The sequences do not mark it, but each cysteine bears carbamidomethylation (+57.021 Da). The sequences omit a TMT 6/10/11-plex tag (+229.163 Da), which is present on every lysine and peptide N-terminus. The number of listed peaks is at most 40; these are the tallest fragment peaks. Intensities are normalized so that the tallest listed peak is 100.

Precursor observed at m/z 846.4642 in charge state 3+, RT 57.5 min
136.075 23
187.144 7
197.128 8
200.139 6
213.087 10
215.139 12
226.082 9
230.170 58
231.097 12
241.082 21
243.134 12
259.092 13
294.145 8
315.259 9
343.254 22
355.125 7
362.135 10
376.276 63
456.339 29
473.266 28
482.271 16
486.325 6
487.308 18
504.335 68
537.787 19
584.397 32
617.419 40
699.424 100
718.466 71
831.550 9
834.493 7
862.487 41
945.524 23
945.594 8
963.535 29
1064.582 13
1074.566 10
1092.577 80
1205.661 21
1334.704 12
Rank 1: LLQDYTELEEENITLQK (confident)
PTMs: only the fixed ones
Chemical formula: C107[13C]8H187N23[15N]2O38
Taxon: Rattus norvegicus
Neutral mass: 2536.371 Da
Peak assignments:
136.075 immonium Y
187.144 int(IT-CO)
197.128 int(IT-H2O)
213.087 int(TE-H2O)
215.139 int(IT)
230.170 whole tag
231.097 int(TE)
241.082 int(EE-H2O)
243.134 int(EL)
259.092 int(EE)
315.259 a1
343.254 b1
376.276 y1
456.339 b2
486.325 y2-H2O
487.308 y2-NH3
504.335 y2
584.397 b3
617.419 y3
699.424 b4
718.466 y4
831.550 y5
834.493 a5
862.487 b5
945.524 b6-H2O
945.594 y6
963.535 b6
1064.582 a7
1074.566 b7-H2O
1092.577 b7
1205.661 b8
1334.704 b9

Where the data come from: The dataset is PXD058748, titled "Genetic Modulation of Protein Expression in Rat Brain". Source species: Rattus norvegicus. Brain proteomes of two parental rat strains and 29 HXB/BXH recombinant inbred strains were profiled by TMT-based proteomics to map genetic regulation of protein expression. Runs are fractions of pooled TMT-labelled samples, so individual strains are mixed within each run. Cleavage enzyme: trypsin. For these measurements the instrument was Orbitrap Fusion and fragmentation was done by HCD.